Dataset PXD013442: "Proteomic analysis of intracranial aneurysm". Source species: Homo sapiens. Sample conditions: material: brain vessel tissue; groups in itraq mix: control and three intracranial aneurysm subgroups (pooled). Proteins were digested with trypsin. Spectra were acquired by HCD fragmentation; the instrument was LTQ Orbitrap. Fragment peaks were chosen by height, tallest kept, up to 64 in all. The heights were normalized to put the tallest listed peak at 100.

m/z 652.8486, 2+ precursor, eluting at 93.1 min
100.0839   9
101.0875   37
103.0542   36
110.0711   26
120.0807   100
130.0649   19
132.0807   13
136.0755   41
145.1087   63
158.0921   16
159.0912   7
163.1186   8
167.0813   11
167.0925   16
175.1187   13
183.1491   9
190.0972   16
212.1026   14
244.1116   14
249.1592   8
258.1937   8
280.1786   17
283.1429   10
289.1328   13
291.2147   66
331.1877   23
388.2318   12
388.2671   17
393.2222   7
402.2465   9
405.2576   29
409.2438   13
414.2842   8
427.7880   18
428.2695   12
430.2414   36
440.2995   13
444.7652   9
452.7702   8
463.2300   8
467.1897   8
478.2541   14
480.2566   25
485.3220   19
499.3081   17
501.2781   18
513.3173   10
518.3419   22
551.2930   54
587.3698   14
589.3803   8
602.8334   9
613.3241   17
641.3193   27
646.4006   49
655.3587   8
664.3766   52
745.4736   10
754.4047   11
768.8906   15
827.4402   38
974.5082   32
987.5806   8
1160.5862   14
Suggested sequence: (itraq4)-WFYIASAFR
P(correct): 99%
Mods: an iTRAQ 4-plex tag on the N-terminus; Calculated mass: 1303.6835 Da; Share of listed intensity explained: 42%; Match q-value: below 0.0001; Order taken from the database: A7-F8
Annotation:
120.0807 imm(F)
136.0755 imm(Y)
145.1087 whole tag
158.0921 y1-NH3
159.0912 imm(W)
175.1187 y1
331.1877 b1
393.2222 y3
463.2300 y4-NH3
478.2541 b2
480.2566 y4
551.2930 y5
613.3241 a3
641.3193 b3
664.3766 y6
754.4047 b4
827.4402 y7
974.5082 y8